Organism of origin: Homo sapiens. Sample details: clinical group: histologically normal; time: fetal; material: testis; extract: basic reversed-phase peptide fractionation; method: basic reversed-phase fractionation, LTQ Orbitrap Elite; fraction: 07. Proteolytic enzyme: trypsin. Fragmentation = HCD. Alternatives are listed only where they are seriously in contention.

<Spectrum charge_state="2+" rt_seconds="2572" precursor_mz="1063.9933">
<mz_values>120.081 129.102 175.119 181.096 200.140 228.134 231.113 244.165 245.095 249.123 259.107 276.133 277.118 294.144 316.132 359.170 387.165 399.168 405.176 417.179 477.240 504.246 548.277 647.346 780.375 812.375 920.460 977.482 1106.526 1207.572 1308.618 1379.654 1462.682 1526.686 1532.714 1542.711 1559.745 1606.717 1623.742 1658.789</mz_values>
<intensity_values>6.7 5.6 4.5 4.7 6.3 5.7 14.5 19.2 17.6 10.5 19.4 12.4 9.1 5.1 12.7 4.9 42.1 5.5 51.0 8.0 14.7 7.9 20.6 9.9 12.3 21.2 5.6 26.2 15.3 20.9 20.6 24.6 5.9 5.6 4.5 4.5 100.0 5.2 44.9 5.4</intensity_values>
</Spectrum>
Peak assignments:
ion	m/z
y1	175.119
y4	477.240
y5	548.277
y6	647.346
y8	920.460
y9	977.482
y10	1106.526
y11	1207.572
y12	1308.618
y13	1379.654
y14	1526.686
y15	1623.742
y15++	812.375
b2	277.118
b3	405.176
b4	504.246
y15-CH4SO	1559.745
y15-NH3	1606.717
y15-CH4SO++	780.375
b2-H2O	259.107
b3-H2O	387.165
a2	249.123
int QV-CO	200.140
int QV	228.134
int PM[+15.9949]	245.095
int FQ	276.133
int PM[+15.9949]A	316.132
int PM[+15.9949]AT	417.179
F immonium	120.081
What it could be: {"EFQVPM[+15.9949]ATTEGC[+57.0215]LVASTNR": "firm"}
Elemental formula: C88H143N25O32S2
Theoretical neutral mass: 2125.9772 Da
Precursor error: -2.4 ppm
Explained intensity: 88%
Bond coverage: 14 of 18
Protein match: 3-hydroxy-3-methylglutaryl-coenzyme A reductase (HMGCR, P04035)
Residues: 550-568